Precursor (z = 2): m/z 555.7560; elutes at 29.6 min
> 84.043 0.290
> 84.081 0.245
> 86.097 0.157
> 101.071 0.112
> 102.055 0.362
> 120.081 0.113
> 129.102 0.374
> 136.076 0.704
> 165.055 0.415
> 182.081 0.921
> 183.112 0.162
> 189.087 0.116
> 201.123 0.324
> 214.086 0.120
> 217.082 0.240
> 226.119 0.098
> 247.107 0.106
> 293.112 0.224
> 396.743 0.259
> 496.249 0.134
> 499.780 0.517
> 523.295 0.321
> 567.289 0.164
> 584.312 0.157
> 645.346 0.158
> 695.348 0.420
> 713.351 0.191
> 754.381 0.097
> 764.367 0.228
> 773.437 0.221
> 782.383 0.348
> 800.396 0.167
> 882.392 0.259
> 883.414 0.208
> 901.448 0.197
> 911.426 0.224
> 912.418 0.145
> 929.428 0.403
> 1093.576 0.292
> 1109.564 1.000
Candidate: EVERAQSEY
Confidence in the match: 99%
Modified residues: none
Precursor error: -1.3 ppm
Share of listed intensity explained: 50%
Cleavages seen: 4 of 8
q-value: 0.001
Protein: Spectrin beta chain, non-erythrocytic 2 (SPTBN2, O15020)
Taxon: Homo sapiens
Precursor neutral mass: 1109.497 Da
Stretches of unproven order: E1-V2, E3-Q6
Annotation: 84.043 (imm(E-H2O)), 101.071 (imm(Q)), 102.055 (a1), 136.076 (imm(Y)), 182.081 (y1), 189.087 (SE-CO internal), 201.123 (a2), 217.082 (SE internal), 293.112 (y2-H2O), 496.249 (b4-H2O), 567.289 (b5-H2O), 695.348 (b6-H2O), 713.351 (b6), 782.383 (b7-H2O), 800.396 (b7), 882.392 (y7), 911.426 (b8-H2O), 929.428 (b8)

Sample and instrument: This one is from Homo sapiens. These peptides were analyzed without prior protease digestion. The data come from orbitrap.